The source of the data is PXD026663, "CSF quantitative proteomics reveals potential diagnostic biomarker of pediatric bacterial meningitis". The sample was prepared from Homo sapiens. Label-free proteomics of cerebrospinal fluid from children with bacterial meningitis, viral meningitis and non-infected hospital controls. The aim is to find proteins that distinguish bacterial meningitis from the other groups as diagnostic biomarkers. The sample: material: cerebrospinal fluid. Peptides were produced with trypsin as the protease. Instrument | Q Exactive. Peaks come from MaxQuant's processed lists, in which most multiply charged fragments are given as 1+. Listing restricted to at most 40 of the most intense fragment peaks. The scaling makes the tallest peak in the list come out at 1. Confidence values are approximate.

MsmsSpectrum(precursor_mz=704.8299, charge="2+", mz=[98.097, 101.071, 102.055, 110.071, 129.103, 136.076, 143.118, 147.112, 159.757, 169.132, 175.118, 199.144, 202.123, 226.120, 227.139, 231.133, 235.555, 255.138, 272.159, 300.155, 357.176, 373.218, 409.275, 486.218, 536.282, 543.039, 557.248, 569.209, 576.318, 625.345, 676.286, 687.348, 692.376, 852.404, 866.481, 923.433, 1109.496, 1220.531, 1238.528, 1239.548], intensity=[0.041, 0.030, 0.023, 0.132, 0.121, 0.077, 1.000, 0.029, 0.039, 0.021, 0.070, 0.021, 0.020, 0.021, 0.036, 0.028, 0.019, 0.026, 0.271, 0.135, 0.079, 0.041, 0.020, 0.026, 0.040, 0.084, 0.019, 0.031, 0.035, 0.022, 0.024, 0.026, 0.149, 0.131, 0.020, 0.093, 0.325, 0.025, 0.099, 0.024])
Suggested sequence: [Carbamidomethyl]-LEGEAC[Carbamidomethyl]GVYTPR
P(correct): 0.85
Could also be: none of these (0.15)
Modifications: carbamidomethylation on the N-terminus and carbamidomethylation on C6
Molecular formula: C59H93N17O21S
Precursor error: -0.0 ppm
Matched intensity: 75%
Bond coverage: 9 of 11
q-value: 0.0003
Observed mass: 1407.645 Da
Fragment annotation: 102.055 E immonium; 136.076 Y immonium; 143.118 a1; 175.118 y1; 272.159 a2; 300.155 b2; 357.176 b3; 373.218 y3; 486.218 b4; 536.282 y4; 557.248 b5; 692.376 y6; 852.404 y7; 923.433 y8; 1109.496 y10; 1220.531 y11-H2O; 1238.528 y11